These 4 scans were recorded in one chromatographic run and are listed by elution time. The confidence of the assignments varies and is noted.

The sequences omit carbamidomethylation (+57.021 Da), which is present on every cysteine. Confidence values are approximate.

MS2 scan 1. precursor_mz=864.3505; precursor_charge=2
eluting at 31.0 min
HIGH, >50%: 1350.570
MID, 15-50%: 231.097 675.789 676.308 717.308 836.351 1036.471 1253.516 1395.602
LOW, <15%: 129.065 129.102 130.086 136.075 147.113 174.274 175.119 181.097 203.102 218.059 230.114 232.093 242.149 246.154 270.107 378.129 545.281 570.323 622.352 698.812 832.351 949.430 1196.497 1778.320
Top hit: TEM[+15.9949]PGCSLCMGNQAR
Probability correct: 99%
Matched peaks:
175.119 → y1
246.154 → y2
545.281 → y5
676.308 → y6
836.351 → y7
949.430 → y8
1036.471 → y9
1196.497 → y10
1253.516 → y11
1350.570 → y12
675.789 → y12 2+
231.097 → b2
378.129 → b3
203.102 → a2
832.351 → prec-CH4SO 2+
218.059 → int(GC)

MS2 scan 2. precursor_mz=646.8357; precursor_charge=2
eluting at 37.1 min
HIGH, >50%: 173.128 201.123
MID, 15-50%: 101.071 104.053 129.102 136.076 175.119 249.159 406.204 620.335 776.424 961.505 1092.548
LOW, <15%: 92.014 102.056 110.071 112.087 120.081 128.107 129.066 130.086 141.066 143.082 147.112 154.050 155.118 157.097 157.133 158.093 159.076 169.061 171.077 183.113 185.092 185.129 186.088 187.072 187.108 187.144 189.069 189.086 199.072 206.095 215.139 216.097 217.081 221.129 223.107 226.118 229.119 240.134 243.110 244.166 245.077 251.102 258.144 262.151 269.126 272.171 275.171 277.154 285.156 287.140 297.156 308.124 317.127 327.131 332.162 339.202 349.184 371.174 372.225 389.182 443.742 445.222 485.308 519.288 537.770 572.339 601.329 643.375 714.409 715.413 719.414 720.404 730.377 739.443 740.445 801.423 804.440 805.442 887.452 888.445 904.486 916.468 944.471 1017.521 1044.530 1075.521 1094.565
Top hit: TVTSRNVEMQK
Probability correct: 90%
Matched peaks:
147.112 → y1
275.171 → y2
406.204 → y3
1092.548 → y9
201.123 → b2
887.452 → b8
129.102 → y1-H2O
130.086 → y1-NH3
258.144 → y2-NH3
389.182 → y3-NH3
1075.521 → y9-NH3
537.770 → y9-H2O 2+
183.113 → b2-H2O
173.128 → a2
101.071 → immonium Q
102.056 → immonium E
104.053 → immonium M
112.087 → immonium R-NH3

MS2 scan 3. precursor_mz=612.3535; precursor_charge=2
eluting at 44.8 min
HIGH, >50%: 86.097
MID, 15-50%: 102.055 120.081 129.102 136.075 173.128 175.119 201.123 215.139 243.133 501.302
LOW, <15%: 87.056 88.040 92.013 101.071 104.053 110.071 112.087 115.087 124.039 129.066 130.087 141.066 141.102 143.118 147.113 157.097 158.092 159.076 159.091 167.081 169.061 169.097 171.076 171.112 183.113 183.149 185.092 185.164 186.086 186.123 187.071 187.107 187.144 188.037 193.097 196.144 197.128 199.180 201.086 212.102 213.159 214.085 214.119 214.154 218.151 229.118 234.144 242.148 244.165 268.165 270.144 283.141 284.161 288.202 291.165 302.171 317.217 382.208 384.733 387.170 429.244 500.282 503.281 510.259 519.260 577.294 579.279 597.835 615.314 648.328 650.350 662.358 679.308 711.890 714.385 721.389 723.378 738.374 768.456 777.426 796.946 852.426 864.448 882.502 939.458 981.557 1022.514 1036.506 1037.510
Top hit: unassigned

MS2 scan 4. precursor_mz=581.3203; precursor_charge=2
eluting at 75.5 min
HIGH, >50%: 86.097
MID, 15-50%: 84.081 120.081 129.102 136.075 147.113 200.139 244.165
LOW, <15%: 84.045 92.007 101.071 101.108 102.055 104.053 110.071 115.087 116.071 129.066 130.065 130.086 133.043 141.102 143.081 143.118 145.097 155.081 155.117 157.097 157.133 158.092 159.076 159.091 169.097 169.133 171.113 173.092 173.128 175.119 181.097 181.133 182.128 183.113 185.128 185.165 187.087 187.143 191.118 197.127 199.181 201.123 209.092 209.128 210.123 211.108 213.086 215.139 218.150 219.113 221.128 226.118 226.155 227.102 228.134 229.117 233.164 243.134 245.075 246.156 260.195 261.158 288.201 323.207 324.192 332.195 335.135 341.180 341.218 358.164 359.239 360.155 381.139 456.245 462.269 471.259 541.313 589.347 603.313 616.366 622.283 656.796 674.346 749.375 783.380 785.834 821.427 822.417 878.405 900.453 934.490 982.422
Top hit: VQLGEGVFNAK
Probability correct: 90%
Matched peaks:
147.113 → y1
218.150 → y2
332.195 → y3
934.490 → y9
228.134 → b2
341.218 → b3
129.102 → y1-H2O
130.086 → y1-NH3
201.123 → y2-NH3
210.123 → b2-H2O
211.108 → b2-NH3
323.207 → b3-H2O
324.192 → b3-NH3
200.139 → a2
84.045 → immonium E-H2O
84.081 → immonium K-NH3
86.097 → immonium L/I
101.071 → immonium Q
101.108 → immonium K
102.055 → immonium E
120.081 → immonium F

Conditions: Digestion protease: trypsin. MS/MS acquired on Q Exactive.